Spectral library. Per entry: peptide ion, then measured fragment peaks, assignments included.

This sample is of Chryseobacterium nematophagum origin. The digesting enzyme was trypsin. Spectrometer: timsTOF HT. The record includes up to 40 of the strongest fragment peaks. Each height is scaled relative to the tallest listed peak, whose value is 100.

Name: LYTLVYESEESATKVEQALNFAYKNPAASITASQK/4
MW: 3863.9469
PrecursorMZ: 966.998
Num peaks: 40
249.160 3 a2
277.154 5 b2
360.192 7 b3-H2O
378.202 9 b3
473.275 8 b4-H2O
477.273 2 internal YTLV
491.287 5 b4
534.288 3 y5
562.360 3 a5
572.346 5 b5-H2O
590.357 6 b5
734.404 2 y7
805.441 4 y8
973.532 10 y10
1038.190 3 y29 3+
1087.571 4 y11
1125.563 8 y31 3+
1126.233 16
1215.667 3 y12
1710.884 3 y16
2023.066 3 y19
2152.112 4 y20
2303.084 3
2378.261 3
2638.385 4 y25
2767.433 4 y26
2982.498 19
3240.606 2
3257.600 4 y30-H2O
3275.612 100 y30
3356.671 3 y31-H2O
3378.686 10
3487.765 31 y32
3569.796 6
3572.795 3 b33-H2O
3588.810 75 y33
3593.818 5
3733.854 2 y34-H2O
3751.867 11 y34
3846.956 23
Estimated probability: 0.99